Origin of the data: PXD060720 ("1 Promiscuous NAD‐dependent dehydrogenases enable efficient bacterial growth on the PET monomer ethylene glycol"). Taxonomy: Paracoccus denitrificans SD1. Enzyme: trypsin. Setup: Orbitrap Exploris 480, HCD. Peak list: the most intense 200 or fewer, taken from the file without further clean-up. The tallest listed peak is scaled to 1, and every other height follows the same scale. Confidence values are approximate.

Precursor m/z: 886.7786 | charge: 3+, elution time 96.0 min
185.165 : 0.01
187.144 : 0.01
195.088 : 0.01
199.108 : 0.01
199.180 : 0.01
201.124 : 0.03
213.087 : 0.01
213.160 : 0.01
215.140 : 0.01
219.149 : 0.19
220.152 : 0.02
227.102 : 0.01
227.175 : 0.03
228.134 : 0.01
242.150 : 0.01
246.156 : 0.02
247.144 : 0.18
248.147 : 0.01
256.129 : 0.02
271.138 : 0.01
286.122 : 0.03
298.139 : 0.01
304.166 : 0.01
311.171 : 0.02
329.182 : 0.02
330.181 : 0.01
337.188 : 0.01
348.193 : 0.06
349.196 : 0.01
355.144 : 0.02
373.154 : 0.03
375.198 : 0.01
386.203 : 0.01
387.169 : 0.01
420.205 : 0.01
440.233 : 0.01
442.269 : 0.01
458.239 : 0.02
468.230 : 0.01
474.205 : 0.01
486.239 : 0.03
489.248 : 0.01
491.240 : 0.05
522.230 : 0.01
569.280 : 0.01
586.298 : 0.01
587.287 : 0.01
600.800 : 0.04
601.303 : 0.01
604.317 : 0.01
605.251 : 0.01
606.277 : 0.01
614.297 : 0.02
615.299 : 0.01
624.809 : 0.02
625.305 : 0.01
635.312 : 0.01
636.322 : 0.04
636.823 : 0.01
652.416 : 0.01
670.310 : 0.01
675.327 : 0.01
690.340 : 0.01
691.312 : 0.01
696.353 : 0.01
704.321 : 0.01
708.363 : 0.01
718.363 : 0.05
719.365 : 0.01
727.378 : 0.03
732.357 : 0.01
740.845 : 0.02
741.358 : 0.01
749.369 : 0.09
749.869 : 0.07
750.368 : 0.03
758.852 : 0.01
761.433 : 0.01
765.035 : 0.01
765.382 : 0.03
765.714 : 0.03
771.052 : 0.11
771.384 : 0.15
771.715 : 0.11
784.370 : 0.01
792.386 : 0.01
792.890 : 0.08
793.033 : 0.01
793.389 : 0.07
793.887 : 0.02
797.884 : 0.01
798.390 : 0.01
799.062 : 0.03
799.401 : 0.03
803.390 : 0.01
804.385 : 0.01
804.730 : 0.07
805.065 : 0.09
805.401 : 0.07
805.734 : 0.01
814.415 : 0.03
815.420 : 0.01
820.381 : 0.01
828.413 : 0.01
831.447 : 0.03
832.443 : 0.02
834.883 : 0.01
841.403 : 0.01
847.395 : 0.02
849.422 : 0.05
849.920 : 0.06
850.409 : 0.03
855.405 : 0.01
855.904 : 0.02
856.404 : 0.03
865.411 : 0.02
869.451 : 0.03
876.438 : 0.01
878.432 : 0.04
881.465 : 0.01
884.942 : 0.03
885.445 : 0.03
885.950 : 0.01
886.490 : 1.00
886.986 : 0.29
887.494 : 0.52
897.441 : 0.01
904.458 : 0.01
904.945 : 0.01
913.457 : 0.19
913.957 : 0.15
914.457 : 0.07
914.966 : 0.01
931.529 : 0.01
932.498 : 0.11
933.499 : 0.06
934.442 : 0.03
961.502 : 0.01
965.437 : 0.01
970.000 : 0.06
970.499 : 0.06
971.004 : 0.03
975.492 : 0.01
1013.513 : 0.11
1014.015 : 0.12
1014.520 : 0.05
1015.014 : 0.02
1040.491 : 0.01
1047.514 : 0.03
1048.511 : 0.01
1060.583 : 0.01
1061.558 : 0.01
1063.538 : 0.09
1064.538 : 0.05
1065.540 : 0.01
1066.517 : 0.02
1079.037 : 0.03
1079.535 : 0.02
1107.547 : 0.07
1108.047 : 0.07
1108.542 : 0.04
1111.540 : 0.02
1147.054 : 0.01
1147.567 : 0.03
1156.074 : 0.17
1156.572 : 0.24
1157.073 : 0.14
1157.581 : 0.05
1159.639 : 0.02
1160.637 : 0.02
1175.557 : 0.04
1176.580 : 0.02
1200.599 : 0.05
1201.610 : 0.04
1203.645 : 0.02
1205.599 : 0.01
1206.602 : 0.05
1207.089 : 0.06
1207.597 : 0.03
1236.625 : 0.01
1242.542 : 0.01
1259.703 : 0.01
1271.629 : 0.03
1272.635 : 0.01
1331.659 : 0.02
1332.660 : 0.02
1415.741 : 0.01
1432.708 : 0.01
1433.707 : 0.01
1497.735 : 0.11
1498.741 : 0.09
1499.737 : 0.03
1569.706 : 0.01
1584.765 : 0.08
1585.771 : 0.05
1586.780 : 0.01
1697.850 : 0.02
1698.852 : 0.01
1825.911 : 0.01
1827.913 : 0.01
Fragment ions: 420.205 [y3+], 491.240 [y4+], 604.317 [y5+], 718.363 [y6+], 831.447 [y7+], 932.498 [y8+], 1063.538 [y9+], 1200.599 [y10+], 600.800 [y10++], 1271.629 [y11+], 636.322 [y11++], 1497.735 [y13+], 749.369 [y13++], 1584.765 [y14+], 792.890 [y14++], 1697.850 [y15+], 849.422 [y15++], 884.942 [y16++], 1825.911 [y17+], 913.457 [y17++], 970.000 [y18++], 1013.513 [y19++], 1079.037 [y20++], 1107.547 [y21++], 1156.074 [y22++], 771.052 [y22+++], 1206.602 [y23++], 804.730 [y23+++], 247.144 [b2+], 348.193 [b3+], 458.239 [y8-NH3++], 784.370 [y14-NH3++], 876.438 [y16-NH3++], 904.458 [y17-H2O++], 904.945 [y17-NH3++], 1147.567 [y22-NH3++], 330.181 [b3-H2O+], 1176.580 [b23-H2O++], 219.149 [a2+], 187.144 [int(TL-CO)], 199.108 [int(TP)], 201.124 [int(VT)], 215.140 [int(TL)], 227.102 [int(PE)], 228.134 [int(LN)], 242.150 [int(LGA)], 256.129 [int(TPG)], 286.122 [int(PGM)], 298.139 [int(PEA)], 311.171 [int(TLN-H2O)], 329.182 [int(TLN)], 373.154 [int(PGMS)], 387.169 [int(TPGM)], 442.269 [int(TLNI)], 486.239 [int(PGMSL)], 220.152 [a2+ isotope], 248.147 [b2+ isotope], 349.196 [b3+ isotope], 601.303 [y10++ isotope], 636.823 [y11++ isotope], 719.365 [y6+ isotope], 749.869 [y13++ isotope], 750.368 [y13++ 2nd isotope], 771.384 [y22+++ isotope], 771.715 [y22+++ 2nd isotope], 793.389 [y14++ isotope], 793.887 [y14++ 2nd isotope], 805.065 [y23+++ isotope], 805.401 [y23+++ 2nd isotope], 805.734 [y23+++ 3rd isotope], 832.443 [y7+ isotope], 849.920 [y15++ isotope], 885.445 [y16++ isotope], 885.950 [y16++ 2nd isotope], 913.957 [y17++ isotope], 914.457 [y17++ 2nd isotope], 914.966 [y17++ 3rd isotope], 933.499 [y8+ isotope], 970.499 [y18++ isotope], 971.004 [y18++ 2nd isotope], 1014.015 [y19++ isotope], 1014.520 [y19++ 2nd isotope], 1015.014 [y19++ 3rd isotope], 1064.538 [y9+ isotope], 1065.540 [y9+ 2nd isotope], 1079.535 [y20++ isotope], 1108.047 [y21++ isotope], 1108.542 [y21++ 2nd isotope], 1156.572 [y22++ isotope], 1157.073 [y22++ 2nd isotope], 1157.581 [y22++ 3rd isotope], 1201.610 [y10+ isotope], 1272.635 [y11+ isotope], 1498.741 [y13+ isotope], 1499.737 [y13+ 2nd isotope], 1585.771 [y14+ isotope], 1586.780 [y14+ 2nd isotope], 1698.852 [y15+ isotope]
Matches:
* FVTPGMSLGALSPEAHMTLNIAMNR (almost certain)
PTMs: none | Chemical formula: C115H188N32O34S3 | Calculated mass: 2657.3128 Da | Precursor error: +0.4 ppm | Cleavages seen: 20 of 24 | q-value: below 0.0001 | Protein's organism: Paracoccus denitrificans | Observed mass: 2657.314 Da | Residues whose order the peaks leave open: F1-V2, P13-E14, M23-R25